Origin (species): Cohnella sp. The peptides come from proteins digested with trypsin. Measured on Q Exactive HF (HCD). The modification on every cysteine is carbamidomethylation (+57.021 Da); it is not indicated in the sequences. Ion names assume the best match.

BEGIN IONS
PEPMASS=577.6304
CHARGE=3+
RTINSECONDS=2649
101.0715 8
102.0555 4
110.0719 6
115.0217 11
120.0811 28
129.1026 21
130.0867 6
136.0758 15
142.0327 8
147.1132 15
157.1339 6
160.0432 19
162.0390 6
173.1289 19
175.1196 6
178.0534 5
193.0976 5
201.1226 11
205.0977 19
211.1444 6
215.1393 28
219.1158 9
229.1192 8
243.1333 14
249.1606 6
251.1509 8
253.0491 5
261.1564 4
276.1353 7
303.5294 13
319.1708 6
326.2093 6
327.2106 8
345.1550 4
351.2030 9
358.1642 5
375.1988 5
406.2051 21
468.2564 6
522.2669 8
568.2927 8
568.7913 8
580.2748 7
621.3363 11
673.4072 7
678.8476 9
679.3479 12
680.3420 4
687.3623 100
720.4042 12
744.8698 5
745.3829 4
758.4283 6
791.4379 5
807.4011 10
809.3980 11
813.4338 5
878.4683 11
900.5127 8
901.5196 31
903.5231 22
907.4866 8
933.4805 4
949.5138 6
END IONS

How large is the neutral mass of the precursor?
1729.869 Da = 3 × (m/z − 1.00728).

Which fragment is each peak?
immonium Q 101.07, immonium E 102.06, immonium F 120.08, y1-H2O 129.10, y1-NH3 130.09, y1 147.11, a2 215.14, b2 243.13, y3 351.20, b3 358.16, DPRV internal 468.26, y5 580.27, y12-NH3^2 678.85, y6 679.35, y12^2 687.36, y13^2 744.87, y7 807.40, y14^2 809.40

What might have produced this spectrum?
LEDPRVDVQVNDGFK
Confidence: 0.99

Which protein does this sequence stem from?
Polyamine aminopropyltransferase (speE, A0ABT6TPU5, Cohnella hashimotonis), residues 126 to 140.

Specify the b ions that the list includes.
b2 and b3.

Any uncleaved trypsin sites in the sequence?
Missed sites: 1, after R5.